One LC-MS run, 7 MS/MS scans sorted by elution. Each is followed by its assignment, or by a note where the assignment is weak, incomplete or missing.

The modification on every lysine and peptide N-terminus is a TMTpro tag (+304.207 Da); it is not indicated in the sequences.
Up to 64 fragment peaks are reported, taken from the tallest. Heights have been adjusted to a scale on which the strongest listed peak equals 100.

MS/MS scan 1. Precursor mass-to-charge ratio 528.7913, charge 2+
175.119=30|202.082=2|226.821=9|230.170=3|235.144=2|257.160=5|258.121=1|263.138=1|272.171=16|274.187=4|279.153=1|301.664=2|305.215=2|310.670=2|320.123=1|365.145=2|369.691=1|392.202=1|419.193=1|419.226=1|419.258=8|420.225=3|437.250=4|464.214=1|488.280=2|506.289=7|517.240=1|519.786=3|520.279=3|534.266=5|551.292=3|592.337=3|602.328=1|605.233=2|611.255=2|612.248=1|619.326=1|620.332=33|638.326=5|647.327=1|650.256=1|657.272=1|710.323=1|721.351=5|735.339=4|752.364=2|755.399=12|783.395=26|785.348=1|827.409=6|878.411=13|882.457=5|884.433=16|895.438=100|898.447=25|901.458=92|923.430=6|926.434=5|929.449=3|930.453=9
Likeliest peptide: no confident match

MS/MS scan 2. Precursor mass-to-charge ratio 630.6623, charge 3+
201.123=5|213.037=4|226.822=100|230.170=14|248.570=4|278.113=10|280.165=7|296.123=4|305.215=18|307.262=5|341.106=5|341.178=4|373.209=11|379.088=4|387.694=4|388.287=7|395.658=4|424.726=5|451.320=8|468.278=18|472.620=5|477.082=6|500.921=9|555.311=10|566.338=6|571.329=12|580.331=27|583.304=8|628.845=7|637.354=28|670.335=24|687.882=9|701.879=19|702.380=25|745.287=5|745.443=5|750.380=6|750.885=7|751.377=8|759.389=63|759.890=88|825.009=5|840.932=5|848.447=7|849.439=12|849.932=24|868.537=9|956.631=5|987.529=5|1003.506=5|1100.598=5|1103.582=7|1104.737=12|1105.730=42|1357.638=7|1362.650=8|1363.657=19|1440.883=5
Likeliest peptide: not identified

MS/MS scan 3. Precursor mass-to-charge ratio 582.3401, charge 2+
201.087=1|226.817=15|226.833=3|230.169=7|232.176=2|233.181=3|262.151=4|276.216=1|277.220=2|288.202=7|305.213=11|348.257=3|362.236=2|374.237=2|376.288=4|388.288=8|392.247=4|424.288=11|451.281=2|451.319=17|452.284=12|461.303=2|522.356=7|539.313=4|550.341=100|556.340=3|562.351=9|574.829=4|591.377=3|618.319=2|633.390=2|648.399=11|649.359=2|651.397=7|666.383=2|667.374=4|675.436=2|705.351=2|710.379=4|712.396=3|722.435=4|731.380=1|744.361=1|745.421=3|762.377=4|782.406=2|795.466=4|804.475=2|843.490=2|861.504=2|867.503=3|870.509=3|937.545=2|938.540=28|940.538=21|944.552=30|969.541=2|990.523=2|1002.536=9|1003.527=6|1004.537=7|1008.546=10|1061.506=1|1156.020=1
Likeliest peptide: no reliable match
Part of the spectrum fits: SFQDTTGSGTGDLR/3 at m/z 582.63, with y2 at 288.202 | b2 at 539.313 | y6 at 618.319 | b3 at 667.374 | y7 at 705.351 | y8 at 762.377 | b4 at 782.406

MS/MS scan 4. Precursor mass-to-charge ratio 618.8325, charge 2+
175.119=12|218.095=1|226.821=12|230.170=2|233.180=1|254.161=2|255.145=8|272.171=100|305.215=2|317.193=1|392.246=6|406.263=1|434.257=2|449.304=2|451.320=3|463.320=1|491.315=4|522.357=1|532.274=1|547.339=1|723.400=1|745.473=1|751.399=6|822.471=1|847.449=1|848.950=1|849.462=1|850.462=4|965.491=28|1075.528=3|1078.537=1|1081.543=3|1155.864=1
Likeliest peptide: SVEMVDPR 0.85
Source protein: 7-carboxy-7-deazaguanine synthase (queE, Q6MRN5); Residues the ladder does not order: E3-M4
What each peak is: y2 at 272.171 | b6 at 965.491 | y1 at 175.119 | y2-NH3 at 255.145 | b4 at 751.399 | b1 at 392.246 | b5 at 850.462 | b2 at 491.315 | tag ion at 305.215 | y2-H2O at 254.161 | a2 at 463.320 | a5 at 822.471 | a4 at 723.400

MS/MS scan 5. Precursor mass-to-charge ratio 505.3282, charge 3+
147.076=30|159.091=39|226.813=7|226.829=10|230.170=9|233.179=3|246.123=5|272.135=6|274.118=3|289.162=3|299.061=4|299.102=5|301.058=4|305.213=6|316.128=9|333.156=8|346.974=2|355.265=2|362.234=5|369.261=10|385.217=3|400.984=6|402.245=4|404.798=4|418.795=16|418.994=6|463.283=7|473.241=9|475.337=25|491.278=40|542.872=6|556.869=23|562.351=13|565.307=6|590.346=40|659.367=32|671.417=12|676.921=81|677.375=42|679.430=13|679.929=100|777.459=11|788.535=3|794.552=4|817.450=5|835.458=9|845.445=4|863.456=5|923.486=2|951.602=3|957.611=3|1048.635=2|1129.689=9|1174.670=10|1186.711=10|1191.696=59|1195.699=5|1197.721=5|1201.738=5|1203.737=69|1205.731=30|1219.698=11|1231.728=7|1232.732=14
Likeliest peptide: KVIYLNR 0.75
What each peak is: b3^2+ at 475.337 | b4^2+ at 556.869 | b2^2+ at 418.795 | y6 at 777.459 | b1^2+ at 369.261 | y4 at 565.307 | y2-NH3 at 272.135 | tag ion at 305.213 | y3 at 402.245 | y2 at 289.162 | y3-NH3 at 385.217

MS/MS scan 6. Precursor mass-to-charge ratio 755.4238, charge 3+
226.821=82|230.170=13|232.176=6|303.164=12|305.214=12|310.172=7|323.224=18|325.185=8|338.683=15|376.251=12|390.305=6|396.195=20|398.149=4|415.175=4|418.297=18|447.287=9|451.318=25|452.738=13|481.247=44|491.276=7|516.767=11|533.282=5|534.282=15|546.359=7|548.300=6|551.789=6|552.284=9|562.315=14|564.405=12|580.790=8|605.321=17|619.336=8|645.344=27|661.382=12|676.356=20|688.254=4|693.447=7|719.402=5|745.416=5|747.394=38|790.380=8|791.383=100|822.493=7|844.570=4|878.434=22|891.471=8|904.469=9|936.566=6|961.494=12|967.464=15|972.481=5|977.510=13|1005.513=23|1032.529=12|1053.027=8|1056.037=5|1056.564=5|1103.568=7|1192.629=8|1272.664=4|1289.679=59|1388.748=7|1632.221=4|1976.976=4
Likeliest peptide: ADGITENPVQIEEIK 0.90
Source protein: Similar to ATP dependent helicase (Bd0255, Q6MR44); Residues the ladder does not order: T5-E6, P8-I11
What each peak is: y1 at 451.318 | b7 at 1005.513 | b4 at 661.382 | y2 at 564.405 | b1 at 376.251 | tag ion at 305.214 | b6 at 891.471 | y4 at 822.493 | y3 at 693.447 | b2 at 491.276 | b3 at 548.300

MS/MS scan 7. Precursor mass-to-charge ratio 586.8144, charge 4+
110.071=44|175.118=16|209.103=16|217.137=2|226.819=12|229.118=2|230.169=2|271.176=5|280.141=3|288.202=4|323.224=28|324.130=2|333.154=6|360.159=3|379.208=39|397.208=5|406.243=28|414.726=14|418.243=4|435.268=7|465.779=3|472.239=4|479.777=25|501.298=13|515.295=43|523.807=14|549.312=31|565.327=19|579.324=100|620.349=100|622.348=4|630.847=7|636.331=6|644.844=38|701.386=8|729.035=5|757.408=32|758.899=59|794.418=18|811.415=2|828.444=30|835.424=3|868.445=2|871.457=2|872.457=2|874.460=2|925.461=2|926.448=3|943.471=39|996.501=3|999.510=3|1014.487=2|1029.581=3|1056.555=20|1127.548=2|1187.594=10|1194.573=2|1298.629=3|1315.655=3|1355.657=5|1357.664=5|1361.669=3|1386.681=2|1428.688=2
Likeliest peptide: no peptide assigned

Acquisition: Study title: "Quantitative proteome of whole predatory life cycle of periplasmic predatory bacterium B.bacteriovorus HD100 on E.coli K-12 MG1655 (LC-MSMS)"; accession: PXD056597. Source species: Bdellovibrio bacteriovorus HD100. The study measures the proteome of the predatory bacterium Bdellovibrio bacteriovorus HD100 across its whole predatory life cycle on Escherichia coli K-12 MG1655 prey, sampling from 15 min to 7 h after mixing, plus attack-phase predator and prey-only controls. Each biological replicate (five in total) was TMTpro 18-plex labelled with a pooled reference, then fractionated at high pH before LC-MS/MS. Sample conditions: strain: HD100 and K-12 MG1655; material: cell pellet; genotype: wild type; medium: Ca/HEPES buffer. Digestion enzyme: trypsin. Data acquired on Orbitrap Fusion Lumos.